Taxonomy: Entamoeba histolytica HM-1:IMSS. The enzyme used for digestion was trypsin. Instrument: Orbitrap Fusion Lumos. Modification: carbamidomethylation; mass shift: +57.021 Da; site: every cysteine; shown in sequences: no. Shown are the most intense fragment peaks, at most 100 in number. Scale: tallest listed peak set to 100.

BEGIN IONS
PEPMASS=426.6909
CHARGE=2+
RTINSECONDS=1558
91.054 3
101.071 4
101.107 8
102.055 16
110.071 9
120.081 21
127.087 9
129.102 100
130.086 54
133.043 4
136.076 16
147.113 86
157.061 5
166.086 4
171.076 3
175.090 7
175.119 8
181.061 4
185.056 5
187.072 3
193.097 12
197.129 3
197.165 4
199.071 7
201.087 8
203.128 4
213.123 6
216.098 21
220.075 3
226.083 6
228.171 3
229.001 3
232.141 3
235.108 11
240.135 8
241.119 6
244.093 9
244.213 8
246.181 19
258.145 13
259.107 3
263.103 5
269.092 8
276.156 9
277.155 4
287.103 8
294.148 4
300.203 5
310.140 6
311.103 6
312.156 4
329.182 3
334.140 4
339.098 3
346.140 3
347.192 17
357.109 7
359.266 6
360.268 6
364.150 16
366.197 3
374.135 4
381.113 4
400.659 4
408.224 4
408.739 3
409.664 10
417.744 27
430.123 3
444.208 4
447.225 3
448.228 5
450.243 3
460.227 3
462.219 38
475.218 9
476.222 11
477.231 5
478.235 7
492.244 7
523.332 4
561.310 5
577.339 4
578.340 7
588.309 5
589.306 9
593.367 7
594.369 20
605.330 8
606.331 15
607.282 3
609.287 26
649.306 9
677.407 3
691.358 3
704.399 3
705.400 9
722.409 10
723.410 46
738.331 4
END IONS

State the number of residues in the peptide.
7 amino acid residues.

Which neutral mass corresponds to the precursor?
Evaluating 2 × (m/z − 1.00728) gives 851.367 Da.

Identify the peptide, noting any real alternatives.
NEFDAEK (prob. 99%)

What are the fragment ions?
147.113: y1+
276.156: y2+
347.192: y3+
462.219: y4+
609.287: y5+
738.331: y6+
244.093: b2+
129.102: y1-H2O+
130.086: y1-NH3+
258.145: y2-H2O+
329.182: y3-H2O+
444.208: y4-H2O+
226.083: b2-H2O+
374.135: b3-NH3+
216.098: a2+
334.140: internal-FDA
101.107: K immonium
102.055: E immonium
120.081: F immonium
Probably co-isolated: KEAYLVK, 2+, precursor 425.76. Ions: y2+ 246.181, y3+ 359.266, b4+ 492.244, y5+ 593.367, b5+ 605.330, b6+ 704.399, y6+ 722.409